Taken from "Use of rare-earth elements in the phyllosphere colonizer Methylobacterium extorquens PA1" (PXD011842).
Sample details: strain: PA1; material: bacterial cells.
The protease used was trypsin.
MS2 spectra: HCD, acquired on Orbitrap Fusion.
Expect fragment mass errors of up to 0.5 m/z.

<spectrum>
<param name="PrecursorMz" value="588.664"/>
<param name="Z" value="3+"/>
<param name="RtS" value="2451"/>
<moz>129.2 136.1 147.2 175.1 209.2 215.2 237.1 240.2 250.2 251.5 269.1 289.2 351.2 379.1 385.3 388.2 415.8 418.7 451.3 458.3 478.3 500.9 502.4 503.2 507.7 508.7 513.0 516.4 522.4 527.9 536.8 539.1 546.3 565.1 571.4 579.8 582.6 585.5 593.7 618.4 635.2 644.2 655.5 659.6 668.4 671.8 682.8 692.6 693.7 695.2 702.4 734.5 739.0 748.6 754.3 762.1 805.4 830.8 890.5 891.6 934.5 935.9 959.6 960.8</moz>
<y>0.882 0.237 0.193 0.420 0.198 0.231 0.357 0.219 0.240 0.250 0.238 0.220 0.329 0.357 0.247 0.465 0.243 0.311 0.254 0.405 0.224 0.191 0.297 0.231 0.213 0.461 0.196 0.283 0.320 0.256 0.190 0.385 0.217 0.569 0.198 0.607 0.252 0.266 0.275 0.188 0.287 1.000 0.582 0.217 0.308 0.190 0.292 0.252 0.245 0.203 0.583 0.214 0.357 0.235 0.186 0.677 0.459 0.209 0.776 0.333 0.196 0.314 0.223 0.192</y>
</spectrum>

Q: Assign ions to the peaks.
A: 175.1 (y1 +R), 289.2 (y3 +GG), 388.2 (y4 +V), 516.4 (y5 +Q), 702.4 (y7 +DA), 415.8 (y8++ +K), 959.6 (y9 +E), 536.8 (y10++ +I), 593.7 (y11++ +L), 644.2 (y12++ +T), 762.1 (y14++ +HV), 565.1 (y16+++ +GL), 129.2 (b2 +AG), 379.1 (b4 +LH), 478.3 (b5 +V), 805.4 (b8 +TLI), 934.5 (b9 +E)

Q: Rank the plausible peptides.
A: AGLHVTLIEKDAQVGGR
Estimated confidence: 99%

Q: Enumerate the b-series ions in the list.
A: b2, b4, b5, b8 and b9.

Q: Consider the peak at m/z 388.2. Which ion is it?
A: m/z 388.2 is identified as y4, representing the last 4 residues (VGGR), charge 1+.

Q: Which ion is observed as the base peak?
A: The peak at m/z 644.2 is the ion y12++, which here means the last 12 residues (TLIEKDAQVGGR), charge 2+.

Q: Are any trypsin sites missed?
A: Missed cleavages: 1; C-terminal to K10.